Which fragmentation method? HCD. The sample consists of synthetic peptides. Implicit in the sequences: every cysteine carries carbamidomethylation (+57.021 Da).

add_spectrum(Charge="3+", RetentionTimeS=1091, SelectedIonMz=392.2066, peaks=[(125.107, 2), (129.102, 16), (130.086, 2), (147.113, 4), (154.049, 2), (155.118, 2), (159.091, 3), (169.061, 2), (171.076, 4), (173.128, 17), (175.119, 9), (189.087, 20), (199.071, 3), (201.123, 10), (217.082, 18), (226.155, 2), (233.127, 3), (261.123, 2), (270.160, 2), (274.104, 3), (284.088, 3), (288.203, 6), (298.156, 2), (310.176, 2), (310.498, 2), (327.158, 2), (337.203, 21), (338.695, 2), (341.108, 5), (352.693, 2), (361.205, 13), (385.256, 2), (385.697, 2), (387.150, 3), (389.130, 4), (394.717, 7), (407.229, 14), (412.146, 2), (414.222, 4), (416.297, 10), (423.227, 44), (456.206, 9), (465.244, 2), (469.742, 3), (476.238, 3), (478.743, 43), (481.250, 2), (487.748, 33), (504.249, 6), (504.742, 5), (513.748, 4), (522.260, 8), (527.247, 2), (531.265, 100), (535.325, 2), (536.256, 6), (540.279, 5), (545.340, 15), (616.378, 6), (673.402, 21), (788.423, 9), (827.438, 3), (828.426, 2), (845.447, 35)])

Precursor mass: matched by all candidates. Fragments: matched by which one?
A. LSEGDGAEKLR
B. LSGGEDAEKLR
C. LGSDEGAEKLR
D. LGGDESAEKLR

A (LSEGDGAEKLR). Matched b and y ions stand at 14 for A, 8 for B, 8 for C and 6 for D.

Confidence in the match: very strong, 99%
Peak annotations: 173.128 is a2; 175.119 is y1; 189.087 is SE-CO internal; 199.071 is SE-H2O internal; 201.123 is b2; 217.082 is SE internal; 274.104 is SEG internal; 288.203 is y2; 337.203 is y6++; 389.130 is SEGD internal; 394.717 is y7++; 414.222 is y8-H2O++; 416.297 is y3; 423.227 is y8++; 478.743 is y9-H2O++; 487.748 is y9++; 522.260 is y10-H2O++; 531.265 is y10++; 545.340 is y4; 616.378 is y5; 673.402 is y6; 788.423 is y7; 827.438 is y8-H2O; 828.426 is y8-NH3; 845.447 is y8